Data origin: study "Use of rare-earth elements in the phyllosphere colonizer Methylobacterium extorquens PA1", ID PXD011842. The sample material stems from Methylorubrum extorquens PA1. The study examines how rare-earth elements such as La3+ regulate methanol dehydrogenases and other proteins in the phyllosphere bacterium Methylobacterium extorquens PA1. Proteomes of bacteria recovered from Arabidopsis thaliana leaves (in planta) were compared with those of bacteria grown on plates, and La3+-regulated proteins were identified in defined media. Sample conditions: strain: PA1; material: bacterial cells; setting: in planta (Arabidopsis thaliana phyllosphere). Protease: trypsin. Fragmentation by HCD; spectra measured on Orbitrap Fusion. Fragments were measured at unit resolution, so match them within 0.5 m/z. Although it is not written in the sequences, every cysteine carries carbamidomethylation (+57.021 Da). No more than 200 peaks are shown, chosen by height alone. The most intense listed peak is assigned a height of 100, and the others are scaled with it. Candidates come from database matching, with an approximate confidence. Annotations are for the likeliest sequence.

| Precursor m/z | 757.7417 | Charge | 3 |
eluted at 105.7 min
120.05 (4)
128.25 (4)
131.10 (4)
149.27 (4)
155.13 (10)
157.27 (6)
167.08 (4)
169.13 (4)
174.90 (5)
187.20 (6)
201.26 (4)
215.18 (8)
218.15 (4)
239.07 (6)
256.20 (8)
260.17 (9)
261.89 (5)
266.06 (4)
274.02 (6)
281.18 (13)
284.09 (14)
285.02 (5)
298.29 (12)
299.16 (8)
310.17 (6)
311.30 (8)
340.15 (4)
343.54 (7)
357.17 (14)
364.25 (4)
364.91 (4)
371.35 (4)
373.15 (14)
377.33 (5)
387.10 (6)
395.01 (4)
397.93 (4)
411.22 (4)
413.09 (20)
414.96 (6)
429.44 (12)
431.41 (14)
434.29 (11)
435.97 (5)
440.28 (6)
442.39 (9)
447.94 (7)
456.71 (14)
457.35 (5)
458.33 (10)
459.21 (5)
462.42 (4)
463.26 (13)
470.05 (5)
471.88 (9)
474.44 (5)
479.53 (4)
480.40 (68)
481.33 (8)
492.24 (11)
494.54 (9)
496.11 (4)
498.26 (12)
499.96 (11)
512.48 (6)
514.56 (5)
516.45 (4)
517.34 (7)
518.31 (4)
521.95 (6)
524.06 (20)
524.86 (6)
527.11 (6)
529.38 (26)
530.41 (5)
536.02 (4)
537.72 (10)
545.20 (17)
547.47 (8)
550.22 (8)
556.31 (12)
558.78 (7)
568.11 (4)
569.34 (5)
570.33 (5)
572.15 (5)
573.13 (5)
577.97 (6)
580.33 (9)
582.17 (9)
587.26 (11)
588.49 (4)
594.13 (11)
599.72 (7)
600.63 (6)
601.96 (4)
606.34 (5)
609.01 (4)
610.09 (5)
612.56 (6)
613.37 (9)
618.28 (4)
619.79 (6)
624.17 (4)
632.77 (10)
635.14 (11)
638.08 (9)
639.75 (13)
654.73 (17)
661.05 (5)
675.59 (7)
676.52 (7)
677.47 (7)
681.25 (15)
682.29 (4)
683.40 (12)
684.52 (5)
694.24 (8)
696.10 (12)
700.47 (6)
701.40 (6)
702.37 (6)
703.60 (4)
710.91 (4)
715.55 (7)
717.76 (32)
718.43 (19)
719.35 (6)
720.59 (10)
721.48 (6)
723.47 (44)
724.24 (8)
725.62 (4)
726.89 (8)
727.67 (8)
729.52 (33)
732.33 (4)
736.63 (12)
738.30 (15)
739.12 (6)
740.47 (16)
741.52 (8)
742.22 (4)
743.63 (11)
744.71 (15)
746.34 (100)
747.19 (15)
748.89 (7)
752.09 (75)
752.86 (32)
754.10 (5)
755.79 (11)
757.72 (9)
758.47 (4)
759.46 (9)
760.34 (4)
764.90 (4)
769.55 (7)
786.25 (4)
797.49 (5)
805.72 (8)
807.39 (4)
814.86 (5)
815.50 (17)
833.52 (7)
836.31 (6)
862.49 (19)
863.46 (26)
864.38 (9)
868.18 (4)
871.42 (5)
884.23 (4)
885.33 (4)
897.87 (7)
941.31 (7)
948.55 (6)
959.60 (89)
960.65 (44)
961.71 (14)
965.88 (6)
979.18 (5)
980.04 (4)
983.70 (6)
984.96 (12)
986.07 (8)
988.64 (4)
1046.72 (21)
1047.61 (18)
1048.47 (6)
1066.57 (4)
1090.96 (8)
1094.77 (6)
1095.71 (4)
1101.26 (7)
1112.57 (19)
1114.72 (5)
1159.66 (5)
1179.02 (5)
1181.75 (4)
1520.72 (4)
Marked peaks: 458.33 [y4]; 529.38 [y5]; 676.52 [y6]; 862.49 [y8]; 959.60 [y9]; 480.40 [y9++]; 1046.72 [y10]; 524.06 [y10++]; 1159.66 [y11]; 580.33 [y11++]; 215.18 [b2]; 587.26 [b5]; 700.47 [b6]; 815.50 [b7]; 1112.57 [b10]; 613.37 [b11++]; 256.20 [y2-H2O]; 569.34 [b5-H2O]; 570.33 [b5-NH3]; 683.40 [b6-NH3]; 797.49 [b7-H2O]; 187.20 [a2]; 752.09 [prec-H2O+++]; 120.05 [imm F]; 530.41 [y5 M+1]; 684.52 [b6-NH3 M+1]; 960.65 [y9 M+1]
Likeliest peptide: LTIMQIDPAELSPGEFAAIVR (very high, 99%)
Chemical formula: C102H167N25O31S | Monoisotopic mass: 2270.1981 Da | Mass error: +2.3 ppm | Matched intensity: 26% | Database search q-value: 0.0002 | Order taken from the database: L1-T2, I3-Q5, P8-E10, G14-E15, A18-R21